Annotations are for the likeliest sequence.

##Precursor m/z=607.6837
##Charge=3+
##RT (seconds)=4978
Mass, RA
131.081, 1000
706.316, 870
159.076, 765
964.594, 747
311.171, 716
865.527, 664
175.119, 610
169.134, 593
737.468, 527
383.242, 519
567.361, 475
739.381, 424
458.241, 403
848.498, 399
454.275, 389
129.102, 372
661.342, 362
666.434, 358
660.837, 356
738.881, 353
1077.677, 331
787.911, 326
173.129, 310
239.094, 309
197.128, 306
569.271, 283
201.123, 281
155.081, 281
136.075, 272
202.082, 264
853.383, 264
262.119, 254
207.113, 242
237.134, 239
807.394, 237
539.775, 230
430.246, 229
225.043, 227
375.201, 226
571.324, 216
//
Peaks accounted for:
ion	m/z
a2+	131.081
b2+	159.076
y9+	964.594
int PVN	311.171
y8+	865.527
y7+	737.468
y3+	383.242
y5+	567.361
int PVNF	458.241
y8-NH3+	848.498
y4+	454.275
y1-H2O+	129.102
y6+	666.434
y10+	1077.677
int NFL	375.201
int PVNFL	571.324
Possible peptides:
  SAQPVNFLVQAVLAHVK (prob. 99%)
PTMs: none
Calculated mass: 1820.0309 Da
Share of listed intensity explained: 50%
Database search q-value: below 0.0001
Organism: Dreissena polymorpha
Observed mass: 1820.029 Da
Stretches of unproven order: S1-A2, Q3-F7, H15-K17

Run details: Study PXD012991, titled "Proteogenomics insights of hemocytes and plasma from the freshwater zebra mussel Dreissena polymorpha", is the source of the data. Sample species: Dreissena polymorpha. Proteolysis was carried out with trypsin. Acquisition was done on Q Exactive.